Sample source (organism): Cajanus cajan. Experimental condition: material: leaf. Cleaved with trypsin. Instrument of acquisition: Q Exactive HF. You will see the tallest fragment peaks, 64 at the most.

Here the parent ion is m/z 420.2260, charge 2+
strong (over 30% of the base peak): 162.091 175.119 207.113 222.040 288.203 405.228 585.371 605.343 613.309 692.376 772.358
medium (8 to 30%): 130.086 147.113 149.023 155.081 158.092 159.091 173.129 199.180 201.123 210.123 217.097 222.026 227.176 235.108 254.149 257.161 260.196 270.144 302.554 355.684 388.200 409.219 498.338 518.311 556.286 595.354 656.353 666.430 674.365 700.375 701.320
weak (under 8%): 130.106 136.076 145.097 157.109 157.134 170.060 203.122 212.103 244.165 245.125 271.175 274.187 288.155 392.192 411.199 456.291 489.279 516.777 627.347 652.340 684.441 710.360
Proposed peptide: FSSIMVR
Estimated probability: 99%
PTMs: none | Molecular formula: C37H62N10O10S | Precursor mass error: +0.4 ppm | Matched intensity: 39% | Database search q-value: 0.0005 | Protein: O-acyltransferase WSD1 (KK1_033942, A0A151RPS7) | Organism: Cajanus cajan | Residues the ladder does not order: none
Interpreted peaks: y1-H2O = 157.109, y1-NH3 = 158.092, y1 = 175.119, a2 = 207.113, b2-H2O = 217.097, b2 = 235.108, y2-NH3 = 257.161, internal SSI-H2O = 270.144, y2 = 274.187, internal SSI = 288.155, y3-NH3 = 388.200, y3 = 405.228, y4 = 518.311, y5 = 605.343, y6-H2O = 674.365, y6 = 692.376